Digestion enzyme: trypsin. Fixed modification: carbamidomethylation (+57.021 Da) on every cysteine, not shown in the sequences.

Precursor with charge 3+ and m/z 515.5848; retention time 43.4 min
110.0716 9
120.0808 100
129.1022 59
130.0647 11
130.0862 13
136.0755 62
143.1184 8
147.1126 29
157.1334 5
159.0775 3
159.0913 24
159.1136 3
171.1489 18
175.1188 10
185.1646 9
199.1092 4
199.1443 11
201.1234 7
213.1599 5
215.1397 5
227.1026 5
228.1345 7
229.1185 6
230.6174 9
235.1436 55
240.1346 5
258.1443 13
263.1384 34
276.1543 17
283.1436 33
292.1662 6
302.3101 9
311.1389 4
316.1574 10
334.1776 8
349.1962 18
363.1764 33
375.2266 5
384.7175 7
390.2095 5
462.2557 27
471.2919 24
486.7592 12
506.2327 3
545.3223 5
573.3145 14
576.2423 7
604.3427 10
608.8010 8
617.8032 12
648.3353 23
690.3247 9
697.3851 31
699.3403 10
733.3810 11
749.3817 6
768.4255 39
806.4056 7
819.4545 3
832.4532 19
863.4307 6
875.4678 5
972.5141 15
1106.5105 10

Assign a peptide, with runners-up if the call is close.
FYKNEGGTWSVEK
Match confidence: confident, 99%
Runners-up: none close

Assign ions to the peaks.
Imm-F = 120.0808; y1-H2O = 129.1022; y1-NH3 = 130.0862; Imm-Y = 136.0755; y1 = 147.1126; int GT = 159.0775; Imm-W = 159.0913; int VE-CO = 201.1234; int VE = 229.1185; y2-H2O = 258.1443; y2 = 276.1543; a2 = 283.1436; int YK = 292.1662; b2 = 311.1389; y5-NH3++ = 316.1574; y3 = 375.2266; y4 = 462.2557; y11-H2O++ = 608.8010; y11++ = 617.8032; y5 = 648.3353; y12++ = 699.3403; y6 = 749.3817; y7 = 806.4056; y8 = 863.4307; y10 = 1106.5105

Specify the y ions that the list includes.
y1, y2, y3, y4, y5, y6, y7, y8, y10, y11 and y12.

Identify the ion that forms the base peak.
The peak at m/z 120.0808 comes from Imm-F, that is, the immonium ion of phenylalanine.